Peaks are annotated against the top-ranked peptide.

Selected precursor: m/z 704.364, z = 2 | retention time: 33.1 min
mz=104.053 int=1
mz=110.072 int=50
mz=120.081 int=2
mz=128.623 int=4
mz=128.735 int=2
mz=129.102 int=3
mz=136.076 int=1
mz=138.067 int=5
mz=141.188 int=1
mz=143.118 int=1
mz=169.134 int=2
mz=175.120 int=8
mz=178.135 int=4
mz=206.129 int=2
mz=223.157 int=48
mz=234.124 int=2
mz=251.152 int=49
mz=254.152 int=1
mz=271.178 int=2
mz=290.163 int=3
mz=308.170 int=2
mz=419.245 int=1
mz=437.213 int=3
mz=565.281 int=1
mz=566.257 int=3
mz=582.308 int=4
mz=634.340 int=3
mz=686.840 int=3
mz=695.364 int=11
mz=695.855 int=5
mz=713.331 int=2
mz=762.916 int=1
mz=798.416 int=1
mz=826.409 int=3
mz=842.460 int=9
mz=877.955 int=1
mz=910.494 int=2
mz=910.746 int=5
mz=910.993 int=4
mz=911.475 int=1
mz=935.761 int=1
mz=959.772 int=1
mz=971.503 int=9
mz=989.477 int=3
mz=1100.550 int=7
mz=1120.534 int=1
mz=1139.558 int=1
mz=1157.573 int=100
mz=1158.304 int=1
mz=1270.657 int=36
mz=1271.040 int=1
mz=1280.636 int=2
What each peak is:
  1157.573 y9
  110.072 immonium H
  251.152 b2
  223.157 a2
  1270.657 y10
  695.364 precursor-H2O++
  971.503 y7
  842.460 y6
  175.120 y1
  1100.550 y8
  695.855 precursor-NH3++
  582.308 y4
  290.163 b3-H2O
  437.213 b4
  826.409 b7
  566.257 b5
  989.477 b8
  713.331 b6
  308.170 b3
  271.178 y2-NH3
  120.081 immonium F
  1139.558 y9-H2O
  565.281 y4-NH3
  798.416 a7
  419.245 y3
  104.053 immonium M
  1120.534 b9
  136.076 immonium Y
ID: HLGEEFIYMLR (0.99)
PTMs: none
Residues the ladder does not order: none

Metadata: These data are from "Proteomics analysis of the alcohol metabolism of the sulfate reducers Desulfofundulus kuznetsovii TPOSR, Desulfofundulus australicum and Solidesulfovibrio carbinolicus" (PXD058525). Sample details: material: cells; genotype: wild type; treatment: electron donor: ethanol; dose: 20 mM; medium: sulfate basal medium with cobalt and vitamin B12; time: mid-exponential phase. Proteins were cut into peptides with trypsin. Run on Orbitrap Exploris 480, fragmented with HCD.